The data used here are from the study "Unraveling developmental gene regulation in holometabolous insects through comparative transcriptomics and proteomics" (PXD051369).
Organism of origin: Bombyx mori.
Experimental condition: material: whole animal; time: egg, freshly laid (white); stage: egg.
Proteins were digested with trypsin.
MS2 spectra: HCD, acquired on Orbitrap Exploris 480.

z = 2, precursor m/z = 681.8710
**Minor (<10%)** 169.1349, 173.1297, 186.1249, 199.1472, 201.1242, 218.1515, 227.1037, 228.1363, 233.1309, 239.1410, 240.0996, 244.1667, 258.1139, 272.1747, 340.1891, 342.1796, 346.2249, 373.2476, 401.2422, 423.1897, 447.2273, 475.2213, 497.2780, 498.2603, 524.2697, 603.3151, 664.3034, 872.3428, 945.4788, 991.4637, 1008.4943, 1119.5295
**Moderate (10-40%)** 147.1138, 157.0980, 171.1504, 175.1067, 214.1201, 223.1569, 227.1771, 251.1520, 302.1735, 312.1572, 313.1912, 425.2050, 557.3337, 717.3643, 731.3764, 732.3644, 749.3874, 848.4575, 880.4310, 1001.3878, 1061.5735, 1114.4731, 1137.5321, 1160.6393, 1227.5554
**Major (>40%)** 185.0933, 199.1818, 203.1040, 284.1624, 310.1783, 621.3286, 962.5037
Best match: TTVVNVQPVDYK (confidence 99%)
Modified residues: none; Monoisotopic mass: 1361.7191 Da; Mass error: +6.1 ppm; Backbone bonds with an ion: 10 of 11; Protein match: Replication protein A subunit (BmRPA1, Q5TLD3); Location: 569-580; Organism: Bombyx mori
Peak annotations: y5 at 621.3286 | b3-H2O at 284.1624 | b2-H2O at 185.0933 | y2 at 310.1783 | y8 at 962.5037 | b2 at 203.1040 | y9 at 1061.5735 | y1 at 147.1138 | y6-NH3 at 732.3644 | a2 at 175.1067 | b3 at 302.1735 | internal-VN at 214.1201 | y3 at 425.2050 | internal-PVD at 312.1572 | y6-H2O at 731.3764 | internal-VV-CO at 171.1504 | internal-VVN at 313.1912 | y7 at 848.4575 | y10 at 1160.6393 | y6 at 749.3874 | internal-NVQ at 342.1796 | internal-VN-CO at 186.1249 | internal-PVDY at 475.2213 | internal-TV-CO at 173.1297 | y5-H2O at 603.3151 | internal-VV at 199.1472 | internal-TV at 201.1242 | b4 at 401.2422 | b5-NH3 at 498.2603 | y8-NH3 at 945.4788 | y4 at 524.2697 | b5-H2O at 497.2780 | a4 at 373.2476 | internal-VQ at 228.1363
Probable co-eluting peptide: IIEQYC[Carbamidomethyl]PEIAK [z=2] - y2 at 218.1515 | b2 at 227.1771 | y5 at 557.3337 | y6 at 717.3643 | y7 at 880.4310 | y8 at 1008.4943 | y9 at 1137.5321